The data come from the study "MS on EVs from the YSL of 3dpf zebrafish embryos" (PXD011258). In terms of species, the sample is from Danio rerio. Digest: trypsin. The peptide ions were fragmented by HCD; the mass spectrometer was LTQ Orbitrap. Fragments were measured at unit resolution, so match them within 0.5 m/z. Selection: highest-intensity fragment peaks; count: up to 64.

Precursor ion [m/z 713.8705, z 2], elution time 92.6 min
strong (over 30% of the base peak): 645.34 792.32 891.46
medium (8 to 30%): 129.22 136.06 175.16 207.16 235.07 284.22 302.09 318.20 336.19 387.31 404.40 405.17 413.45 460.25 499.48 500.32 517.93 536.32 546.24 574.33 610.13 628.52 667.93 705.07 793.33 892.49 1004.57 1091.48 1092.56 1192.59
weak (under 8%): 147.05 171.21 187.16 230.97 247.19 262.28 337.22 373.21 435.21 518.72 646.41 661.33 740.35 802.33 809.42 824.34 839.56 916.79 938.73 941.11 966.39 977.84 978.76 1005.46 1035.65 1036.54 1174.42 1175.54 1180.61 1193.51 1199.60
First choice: SFTSLVFANGVER (0.99)
Modifications: none
Theoretical neutral mass: 1425.7252 Da
Explained intensity: 64%
Bond coverage: 9 of 12
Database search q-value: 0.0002
Protein: Titin isoform X1 (ttn.1, A0AC58GHJ4)
Position in protein: 25419-25431
Identified fragments: 175.16 = y1; 460.25 = y4; 574.33 = y5; 645.34 = y6; 792.32 = y7; 891.46 = y8; 1004.57 = y9; 1091.48 = y10; 546.24 = y10^2+; 1192.59 = y11; 235.07 = b2; 336.19 = b3; 536.32 = b5; 1175.54 = y11-NH3; 661.33 = y12-H2O^2+; 318.20 = b3-H2O; 405.17 = b4-H2O; 207.16 = a2; 705.07 = prec-H2O^2+; 646.41 = y6 M+1; 793.33 = y7 M+1; 892.49 = y8 M+1; 1005.46 = y9 M+1; 1092.56 = y10 M+1; 1193.51 = y11 M+1